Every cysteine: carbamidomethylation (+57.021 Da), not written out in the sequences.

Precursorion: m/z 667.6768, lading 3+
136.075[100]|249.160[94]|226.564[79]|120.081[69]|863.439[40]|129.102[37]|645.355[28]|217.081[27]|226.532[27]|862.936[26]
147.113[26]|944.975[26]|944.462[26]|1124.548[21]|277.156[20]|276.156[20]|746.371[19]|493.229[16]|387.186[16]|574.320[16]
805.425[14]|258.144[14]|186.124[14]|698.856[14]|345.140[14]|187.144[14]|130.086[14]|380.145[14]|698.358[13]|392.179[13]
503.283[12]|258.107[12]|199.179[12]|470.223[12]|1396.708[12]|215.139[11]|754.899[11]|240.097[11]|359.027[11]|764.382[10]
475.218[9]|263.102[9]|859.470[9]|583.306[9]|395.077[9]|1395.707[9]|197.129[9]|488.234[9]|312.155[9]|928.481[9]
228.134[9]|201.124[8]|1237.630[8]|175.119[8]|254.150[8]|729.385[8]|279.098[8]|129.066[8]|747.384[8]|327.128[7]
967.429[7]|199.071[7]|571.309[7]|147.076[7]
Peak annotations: 147.113 [y1 +K] | 276.156 [y2 +E] | 503.283 [y4 +VQ] | 574.320 [y5 +A] | 645.355 [y6 +A] | 1124.548 [y10] | 1237.630 [y11 +L] | 1395.707 [y13 +GT] | 698.358 [y13^2+] | 754.899 [y14^2+ +L] | 805.425 [y15^2+ +T] | 862.936 [y16^2+ +D] | 944.462 [y17^2+ +Y] | 277.156 [b2 +IY] | 392.179 [b3 +D] | 493.229 [b4 +T] | 764.382 [b7 +LGT] | 129.102 [y1-18] | 130.086 [y1-17] | 258.144 [y2-18] | 387.186 [y3-17] | 475.218 [b4-18] | 746.371 [b7-18] | 249.160 [a2] | 187.144 [int(TL-28)] | 197.129 [int(TL-18)] | 199.071 [int(DT-18)] | 201.124 [int(LS)] | 215.139 [int(TL)] | 217.081 [int(DT)] | 228.134 [int(VQ)] | 240.097 [int(QE-18)] | 258.107 [int(QE)] | 279.098 [int(YD)] | 380.145 [int(YDT)] | 136.075 [Y immonium] | 698.856 [y13^2+ isotope] | 863.439 [y16^2+ isotope] | 1396.708 [y13 isotope]
Peptide: IYDTLGTLSEQIAAVQEK, carrying a sodium ion in place of a proton (+21.982 Da) at an undetermined site
P(correct): 90%
Source protein: Uncharacterized protein (Ferpe_1916, H9UEM2)
Observed mass: 2000.009 Da

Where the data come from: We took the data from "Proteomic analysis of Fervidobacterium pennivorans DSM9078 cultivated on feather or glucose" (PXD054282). Material from Fervidobacterium pennivorans DSM 9078 was analysed. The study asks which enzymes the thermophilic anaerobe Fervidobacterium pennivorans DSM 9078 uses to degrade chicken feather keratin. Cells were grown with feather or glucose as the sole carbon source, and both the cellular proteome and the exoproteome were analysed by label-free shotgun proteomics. The sample: strain: DSM 9078; genome: CP003260. Enzyme used for proteolysis: trypsin. The spectra were recorded on Orbitrap Exploris 480.